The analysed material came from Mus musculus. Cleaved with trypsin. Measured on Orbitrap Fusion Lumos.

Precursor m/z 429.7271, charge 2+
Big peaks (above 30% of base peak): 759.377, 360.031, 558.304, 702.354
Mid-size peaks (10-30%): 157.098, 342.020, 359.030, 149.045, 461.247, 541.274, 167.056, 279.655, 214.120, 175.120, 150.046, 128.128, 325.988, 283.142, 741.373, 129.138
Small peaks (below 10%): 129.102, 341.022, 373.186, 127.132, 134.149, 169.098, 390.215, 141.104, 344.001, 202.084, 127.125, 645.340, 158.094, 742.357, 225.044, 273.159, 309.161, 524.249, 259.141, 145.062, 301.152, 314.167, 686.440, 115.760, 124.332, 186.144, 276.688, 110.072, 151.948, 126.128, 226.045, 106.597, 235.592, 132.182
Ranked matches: {"VGGSPANTR": "99%"}
Modifications: none; Theoretical neutral mass: 857.4355 Da; Mass error: +4.8 ppm; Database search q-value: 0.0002; Cleavage: one end was not made by the enzyme; Stretches of unproven order: N7-T8
Fragment ions: {"a2": 129.102, "int. PA-CO": 141.104, "int. GS": 145.062, "b2": 157.098, "y1-NH3": 158.094, "int. PA": 169.098, "y1": 175.120, "int. GGS": 202.084, "b3": 214.120, "y2-NH3": 259.141, "a4": 273.159, "y5++": 279.655, "b4-H2O": 283.142, "b4": 301.152, "y6-H2O++": 314.167, "y3-NH3": 373.186, "y3": 390.215, "y4": 461.247, "y5-NH3": 541.274, "y5": 558.304, "y6": 645.340, "y7": 702.354, "y8-H2O": 741.373, "y8-NH3": 742.357, "y8": 759.377}